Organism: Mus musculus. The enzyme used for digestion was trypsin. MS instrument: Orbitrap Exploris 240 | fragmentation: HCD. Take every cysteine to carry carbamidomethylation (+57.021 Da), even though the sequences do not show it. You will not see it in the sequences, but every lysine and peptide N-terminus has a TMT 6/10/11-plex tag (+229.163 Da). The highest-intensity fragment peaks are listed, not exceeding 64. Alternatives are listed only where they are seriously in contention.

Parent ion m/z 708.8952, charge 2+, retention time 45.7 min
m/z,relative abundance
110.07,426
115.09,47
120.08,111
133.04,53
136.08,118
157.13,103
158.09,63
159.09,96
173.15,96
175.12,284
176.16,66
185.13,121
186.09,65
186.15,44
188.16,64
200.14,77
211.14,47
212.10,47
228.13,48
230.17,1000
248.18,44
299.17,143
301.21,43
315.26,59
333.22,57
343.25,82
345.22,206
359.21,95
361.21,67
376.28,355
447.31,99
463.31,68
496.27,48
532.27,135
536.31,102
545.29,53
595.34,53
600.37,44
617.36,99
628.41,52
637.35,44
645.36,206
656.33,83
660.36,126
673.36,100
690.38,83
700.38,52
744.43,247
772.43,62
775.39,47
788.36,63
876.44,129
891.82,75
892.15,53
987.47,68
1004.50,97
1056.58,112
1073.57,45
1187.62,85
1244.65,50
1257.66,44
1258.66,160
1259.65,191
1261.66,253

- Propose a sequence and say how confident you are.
  MGNIVPLNSSR 0.99

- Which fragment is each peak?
  y1-NH3 158.09; y1 175.12; cleaved tag 230.17; a1 333.22; b1 361.21; b3 532.27; a4 617.36; b4 645.36; y6-NH3 656.33; y6 673.36; precursor-NH3^2+ 700.38; b5 744.43; y7 772.43; y10 1056.58

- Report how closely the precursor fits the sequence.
  The error is +0.1 ppm, given a calculated m/z of 708.8952.

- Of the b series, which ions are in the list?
  b1, b3, b4 and b5.